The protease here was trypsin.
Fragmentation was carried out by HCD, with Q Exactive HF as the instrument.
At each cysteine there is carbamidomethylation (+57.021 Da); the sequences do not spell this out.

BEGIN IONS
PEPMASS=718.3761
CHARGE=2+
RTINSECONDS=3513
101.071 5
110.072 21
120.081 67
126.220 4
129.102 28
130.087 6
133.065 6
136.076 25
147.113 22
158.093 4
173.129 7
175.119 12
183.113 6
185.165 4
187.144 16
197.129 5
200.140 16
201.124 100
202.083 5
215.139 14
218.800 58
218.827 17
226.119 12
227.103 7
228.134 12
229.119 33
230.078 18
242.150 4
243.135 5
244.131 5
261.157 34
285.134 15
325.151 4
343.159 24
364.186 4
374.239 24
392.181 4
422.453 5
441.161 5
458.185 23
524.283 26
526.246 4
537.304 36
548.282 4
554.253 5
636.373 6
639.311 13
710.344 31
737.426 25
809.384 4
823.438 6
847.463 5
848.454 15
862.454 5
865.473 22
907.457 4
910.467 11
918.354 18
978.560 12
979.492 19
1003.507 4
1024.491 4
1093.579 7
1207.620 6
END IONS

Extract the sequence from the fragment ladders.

At charge 2+, a precursor m/z of 718.3761 gives a neutral mass of 1434.738 Da.

y ions, from the C-terminus, starting at water plus a proton (19.018):
y1 147.113: +128.095 = K
y2 261.157: +114.044 = N
y3 374.239: +113.082 = L/I
y4 537.304: +163.065 = Y
y5 636.373: +99.069 = V
y6 737.426: +101.053 = T
y7 865.473: +128.047 = Q
y8 978.560: +113.087 = L/I
y9 1093.579: +115.019 = D
y10 1207.620: +114.041 = N
Last y ion to whole peptide (MH+): 228.12 = possibly D + L/I, or E + V

b series (read from the N-terminus; start 1.007, a proton):
b2 229.119: +228.112 = possibly D + L/I, or E + V, or M + P
b3 343.159: +114.040 = N
b4 458.185: +115.026 = D

Sequence with mass gaps: <228.112>NDLQTVYLNK. L stands for leucine or isoleucine, which have the same mass.

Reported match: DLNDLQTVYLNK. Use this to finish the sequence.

The gap of 228.112 is DL, calculated 228.111.
The whole peptide comes to 1434.735 Da, against 1434.738 measured.

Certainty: 0.99
Matched peaks: 147.113 y(1), 261.157 y(2), 374.239 y(3), 537.304 y(4), 636.373 y(5), 737.426 y(6), 865.473 y(7), 978.560 y(8), 1093.579 y(9), 1207.620 y(10), 229.119 b(2), 343.159 b(3), 458.185 b(4), 129.102 y(1)-H2O, 130.087 y(1)-NH3, 244.131 y(2)-NH3, 847.463 y(7)-H2O, 848.454 y(7)-NH3, 325.151 b(3)-H2O, 441.161 b(4)-NH3, 554.253 b(5)-NH3, 201.124 a(2), 200.140 internal LN-CO, 202.083 internal ND-CO, 228.134 internal LN, 230.078 internal ND, 242.150 internal LQ, 364.186 internal TVY, 101.071 immonium Q, 136.076 immonium Y